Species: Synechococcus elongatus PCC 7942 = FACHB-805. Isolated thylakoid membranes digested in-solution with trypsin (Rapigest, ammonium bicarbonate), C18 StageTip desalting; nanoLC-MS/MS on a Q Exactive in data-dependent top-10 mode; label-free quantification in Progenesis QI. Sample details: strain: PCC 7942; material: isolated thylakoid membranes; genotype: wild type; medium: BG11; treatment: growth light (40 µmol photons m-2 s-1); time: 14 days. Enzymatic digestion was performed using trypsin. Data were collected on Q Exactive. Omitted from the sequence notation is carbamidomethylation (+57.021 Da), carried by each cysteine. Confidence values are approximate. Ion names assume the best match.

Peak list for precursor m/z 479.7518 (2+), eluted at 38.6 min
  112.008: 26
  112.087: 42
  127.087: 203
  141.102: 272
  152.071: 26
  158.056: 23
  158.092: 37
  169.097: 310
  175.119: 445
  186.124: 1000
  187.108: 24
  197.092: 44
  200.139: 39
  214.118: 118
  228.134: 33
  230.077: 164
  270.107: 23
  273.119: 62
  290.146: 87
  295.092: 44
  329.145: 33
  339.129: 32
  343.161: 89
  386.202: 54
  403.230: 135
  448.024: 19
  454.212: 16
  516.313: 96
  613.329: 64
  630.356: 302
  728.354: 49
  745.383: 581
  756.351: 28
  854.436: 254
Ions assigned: 112.09 immonium R-NH3, 158.09 y1-NH3, 175.12 y1, 186.12 a2, 197.09 b2-NH3, 200.14 internal NL-CO, 214.12 b2, 228.13 internal NL, 230.08 internal DN, 273.12 y2-NH3, 290.15 y2, 329.15 b3, 343.16 internal DNL, 386.20 y3-NH3, 403.23 y3, 516.31 y4, 613.33 y5-NH3, 630.36 y5, 728.35 y6-NH3, 745.38 y6
Peptide: NVDNLLDR
Probability correct: 99%
PTMs: none; Calculated monoisotopic mass: 957.4880 Da; Intensity explained: 73%; Protein match: Photosystem I P700 chlorophyll a apoprotein A1 (psaA, Q31LJ0); Location: 433-440; Organism: Synechococcus elongatus